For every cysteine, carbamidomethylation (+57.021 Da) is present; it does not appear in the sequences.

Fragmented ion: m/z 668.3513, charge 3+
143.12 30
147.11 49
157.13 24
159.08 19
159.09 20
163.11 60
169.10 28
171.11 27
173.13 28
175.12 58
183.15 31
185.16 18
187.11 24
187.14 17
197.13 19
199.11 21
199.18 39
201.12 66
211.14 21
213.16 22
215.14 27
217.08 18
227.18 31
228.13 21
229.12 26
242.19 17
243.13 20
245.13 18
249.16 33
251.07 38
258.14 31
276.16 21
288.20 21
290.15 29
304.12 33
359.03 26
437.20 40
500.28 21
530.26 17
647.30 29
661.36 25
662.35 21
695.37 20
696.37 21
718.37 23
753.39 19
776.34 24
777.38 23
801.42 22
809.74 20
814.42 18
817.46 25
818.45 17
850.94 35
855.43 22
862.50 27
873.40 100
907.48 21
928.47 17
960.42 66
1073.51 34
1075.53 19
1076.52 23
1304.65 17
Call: VSEIFALGILSPEELDDR, 99%
Modified residues: none
Calculated monoisotopic mass: 2002.0259 Da
Mass error: +3.1 ppm
Matched intensity: 25%
Backbone bonds with an ion: 8 of 17
Precursor neutral mass: 2002.032 Da
Residues the ladder does not order: V1-S2, E3-I9, E14-D16
Peaks accounted for: 175.12: y1 +R, 290.15: y2 +D, 647.30: y5 +ELD, 776.34: y6 +E, 873.40: y7 +P, 437.20: y7^2, 960.42: y8 +S, 1073.51: y9 +L, 187.11: b2 +VS, 169.10: b2-H2O, 662.35: p-H2O^3

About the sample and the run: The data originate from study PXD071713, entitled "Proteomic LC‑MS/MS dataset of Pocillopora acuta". Species sampled: Pocillopora acuta. The sample: material: whole larvae (pool of 10); time: stage 4 settler. Protease used: trypsin. Spectra were recorded on Q Exactive HF using HCD fragmentation.